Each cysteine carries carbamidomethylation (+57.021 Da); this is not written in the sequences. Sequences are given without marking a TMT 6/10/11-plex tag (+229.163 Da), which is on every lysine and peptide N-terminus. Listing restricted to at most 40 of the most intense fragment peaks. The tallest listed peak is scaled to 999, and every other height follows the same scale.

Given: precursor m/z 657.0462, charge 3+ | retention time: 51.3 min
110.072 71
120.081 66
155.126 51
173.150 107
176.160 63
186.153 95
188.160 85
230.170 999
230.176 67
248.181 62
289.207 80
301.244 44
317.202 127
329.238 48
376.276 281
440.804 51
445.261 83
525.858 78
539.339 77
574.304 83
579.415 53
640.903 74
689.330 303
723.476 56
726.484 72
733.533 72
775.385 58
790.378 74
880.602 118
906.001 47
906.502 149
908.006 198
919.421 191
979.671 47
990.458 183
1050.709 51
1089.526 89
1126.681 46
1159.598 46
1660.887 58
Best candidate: SQEDTEAVFKK
Confidence: firm
Chemical formula: C79[13C]12H148N17[15N]3O27 | Calculated monoisotopic mass: 1968.1136 Da | Mass error: +1.6 ppm | Bonds covered: 10 of 10 | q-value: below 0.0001 | Protein: U3 small nucleolar RNA-associated protein 6 homolog (UTP6, Q9NYH9) | Location: 453-463 | Stretches of unproven order: none
Peak identities: 120.081 (immonium F), 230.170 (intact tag), 289.207 (a1), 317.202 (b1), 376.276 (y1), 440.804 (y3++), 445.261 (b2), 525.858 (y5++), 574.304 (b3), 640.903 (y7++), 689.330 (b4), 733.533 (y2), 790.378 (b5), 880.602 (y3), 919.421 (b6), 979.671 (y4), 990.458 (b7), 1050.709 (y5), 1089.526 (b8)

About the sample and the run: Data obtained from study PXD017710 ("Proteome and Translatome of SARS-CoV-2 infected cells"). Species: Homo sapiens. The sample: run type: fraction series; material: cells; fraction: 4. Protein digestion was performed with trypsin. Note that the data were acquired on Q Exactive HF with HCD fragmentation.